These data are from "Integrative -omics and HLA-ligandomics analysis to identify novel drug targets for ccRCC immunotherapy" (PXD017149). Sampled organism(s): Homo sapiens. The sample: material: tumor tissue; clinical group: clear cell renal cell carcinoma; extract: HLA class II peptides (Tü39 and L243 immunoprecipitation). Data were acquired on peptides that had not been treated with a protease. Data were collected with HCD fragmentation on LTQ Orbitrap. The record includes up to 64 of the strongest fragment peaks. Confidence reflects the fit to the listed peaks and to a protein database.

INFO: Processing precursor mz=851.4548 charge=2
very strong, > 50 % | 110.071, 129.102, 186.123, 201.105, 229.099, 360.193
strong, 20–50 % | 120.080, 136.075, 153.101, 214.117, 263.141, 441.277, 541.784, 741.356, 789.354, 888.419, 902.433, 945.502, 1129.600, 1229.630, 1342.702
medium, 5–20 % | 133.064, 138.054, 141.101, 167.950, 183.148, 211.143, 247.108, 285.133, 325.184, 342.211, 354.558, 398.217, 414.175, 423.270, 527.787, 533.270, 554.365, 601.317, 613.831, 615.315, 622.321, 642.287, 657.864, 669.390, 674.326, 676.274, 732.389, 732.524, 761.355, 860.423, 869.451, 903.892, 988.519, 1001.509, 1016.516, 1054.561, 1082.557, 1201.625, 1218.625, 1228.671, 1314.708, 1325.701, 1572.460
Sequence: NVKVLDFEHFLPML
Confidence: 0.99
Modifications: none; Formula: C81H124N18O20S; Calculated monoisotopic mass: 1700.8960 Da; Intensity explained: 58%; Cleavages seen: 10 of 13; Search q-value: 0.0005; Protein: Myosin light polypeptide 6 (MYL6, P60660); Protein positions: 61-74; Protein's organism: Homo sapiens
Marked peaks:
110.071 → Imm-H
120.080 → Imm-F
183.148 → int. LP-CO
186.123 → a2
201.105 → int. PM-CO
211.143 → int. LP
214.117 → b2
229.099 → int. PM
263.141 → y2
285.133 → int. HF
325.184 → b3-NH3
342.211 → b3
360.193 → y3
398.217 → int. HFL
414.175 → int. FEH
423.270 → b4-H2O
441.277 → b4
533.270 → b9-NH3^2
541.784 → b9^2
554.365 → b5
615.315 → b10^2
669.390 → b6
945.502 → b8
1054.561 → a9
1082.557 → b9
1201.625 → a10
1229.630 → b10
1314.708 → a11
1325.701 → b11-NH3
1342.702 → b11